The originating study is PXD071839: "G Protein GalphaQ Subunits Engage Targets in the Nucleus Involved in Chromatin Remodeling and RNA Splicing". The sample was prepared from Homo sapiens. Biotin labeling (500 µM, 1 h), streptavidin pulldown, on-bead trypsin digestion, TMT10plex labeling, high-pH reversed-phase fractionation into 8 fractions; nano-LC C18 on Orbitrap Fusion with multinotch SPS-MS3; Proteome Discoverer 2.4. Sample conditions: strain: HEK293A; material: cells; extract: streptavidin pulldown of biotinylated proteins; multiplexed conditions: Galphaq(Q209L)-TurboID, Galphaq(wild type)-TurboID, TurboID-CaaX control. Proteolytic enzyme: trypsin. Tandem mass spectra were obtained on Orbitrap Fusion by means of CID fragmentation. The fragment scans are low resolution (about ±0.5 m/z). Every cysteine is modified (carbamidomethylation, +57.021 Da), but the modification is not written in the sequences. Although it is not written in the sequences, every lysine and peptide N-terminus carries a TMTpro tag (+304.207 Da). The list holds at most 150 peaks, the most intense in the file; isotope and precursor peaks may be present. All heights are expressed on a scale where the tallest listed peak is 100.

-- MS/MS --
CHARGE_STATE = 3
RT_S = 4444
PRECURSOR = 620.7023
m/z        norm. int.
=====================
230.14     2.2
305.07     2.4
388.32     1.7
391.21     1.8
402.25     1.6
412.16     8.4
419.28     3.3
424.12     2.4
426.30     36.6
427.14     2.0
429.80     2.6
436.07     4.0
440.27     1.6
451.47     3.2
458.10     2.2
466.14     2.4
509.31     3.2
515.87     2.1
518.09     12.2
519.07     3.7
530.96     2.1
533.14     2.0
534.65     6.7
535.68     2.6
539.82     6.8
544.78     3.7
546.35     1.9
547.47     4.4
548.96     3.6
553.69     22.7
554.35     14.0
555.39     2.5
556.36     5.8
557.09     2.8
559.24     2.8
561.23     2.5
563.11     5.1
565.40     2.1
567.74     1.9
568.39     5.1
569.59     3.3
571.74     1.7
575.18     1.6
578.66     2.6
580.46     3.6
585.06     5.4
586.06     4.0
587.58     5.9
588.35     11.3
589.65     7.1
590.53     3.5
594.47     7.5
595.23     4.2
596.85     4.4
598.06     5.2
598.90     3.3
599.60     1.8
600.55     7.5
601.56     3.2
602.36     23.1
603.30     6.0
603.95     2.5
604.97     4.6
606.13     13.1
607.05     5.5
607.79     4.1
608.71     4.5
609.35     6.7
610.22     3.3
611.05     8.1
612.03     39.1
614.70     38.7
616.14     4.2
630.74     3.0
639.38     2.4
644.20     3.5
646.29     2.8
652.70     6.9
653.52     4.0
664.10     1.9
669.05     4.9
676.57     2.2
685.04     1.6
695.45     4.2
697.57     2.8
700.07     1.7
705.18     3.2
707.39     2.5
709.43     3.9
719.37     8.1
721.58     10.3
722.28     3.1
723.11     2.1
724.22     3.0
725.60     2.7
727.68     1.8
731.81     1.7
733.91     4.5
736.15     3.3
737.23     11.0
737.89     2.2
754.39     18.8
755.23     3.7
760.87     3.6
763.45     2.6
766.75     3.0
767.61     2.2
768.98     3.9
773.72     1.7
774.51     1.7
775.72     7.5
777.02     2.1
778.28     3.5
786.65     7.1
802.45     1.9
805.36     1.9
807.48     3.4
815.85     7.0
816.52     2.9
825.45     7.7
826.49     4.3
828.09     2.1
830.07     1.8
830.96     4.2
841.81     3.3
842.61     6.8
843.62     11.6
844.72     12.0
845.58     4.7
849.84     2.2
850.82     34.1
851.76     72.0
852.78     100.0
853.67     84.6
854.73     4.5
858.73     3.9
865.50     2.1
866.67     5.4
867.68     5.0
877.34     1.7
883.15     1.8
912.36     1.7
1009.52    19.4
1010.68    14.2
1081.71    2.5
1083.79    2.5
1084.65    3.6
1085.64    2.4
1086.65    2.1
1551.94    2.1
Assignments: b1 = 419.28; b2++ = 426.30; b4++ = 518.09; b5++ = 553.69; y5 = 556.36; b6++ = 602.36; precursor-H2O+++ = 614.70; y11++ = 721.58; b9++ = 737.23; y7 = 754.39; y7 iso1 = 755.23; y8 = 825.45; y8 iso1 = 826.49; b11++ = 843.62; b2 = 851.76; y10 = 1009.52; y10 iso1 = 1010.68
ID: NKPSAPTPAVNR (confidence 99%)
Modified residues: only the fixed ones; Theoretical neutral mass: 1859.0874 Da; Precursor mass error: -1.3 ppm; Explained intensity: 30%; Precursor neutral mass: 1859.085 Da; Order taken from the database: P3-S4, P8-A9, V10-N11